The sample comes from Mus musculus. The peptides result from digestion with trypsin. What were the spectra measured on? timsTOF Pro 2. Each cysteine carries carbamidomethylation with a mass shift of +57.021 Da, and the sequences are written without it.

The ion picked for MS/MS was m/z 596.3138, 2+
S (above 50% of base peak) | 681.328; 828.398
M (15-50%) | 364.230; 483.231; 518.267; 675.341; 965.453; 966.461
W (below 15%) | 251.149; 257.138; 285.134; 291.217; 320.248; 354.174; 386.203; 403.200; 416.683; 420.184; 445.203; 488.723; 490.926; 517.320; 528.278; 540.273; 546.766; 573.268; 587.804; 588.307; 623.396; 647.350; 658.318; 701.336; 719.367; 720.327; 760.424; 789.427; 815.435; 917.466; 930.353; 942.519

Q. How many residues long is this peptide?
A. 9 amino acid residues.

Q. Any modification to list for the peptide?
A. Negative.

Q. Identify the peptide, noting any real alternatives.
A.
1. LLHFYQQSR (0.99)

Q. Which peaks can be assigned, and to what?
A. y4 (518.267); y5 +Y (681.328); y6 +F (828.398); y7 +H (965.453); y7^2+ (483.231); b3 +LLH (364.230); precursor-NH3^2+ (587.804); int. LH (251.149); int. HF-CO (257.138); int. HF (285.134); int. YQQ (420.184); precursor-NH3^2+ isotope (588.307)

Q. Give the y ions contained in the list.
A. y4, y5, y6 and y7.

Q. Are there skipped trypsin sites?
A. Missed sites: 0.

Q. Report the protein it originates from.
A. RAS guanyl-releasing protein 2 (Rasgrp2, Q9QUG9), residues 56 to 64.

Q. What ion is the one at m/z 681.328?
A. m/z 681.328 is y5: the last 5 residues (YQQSR), charge 1+.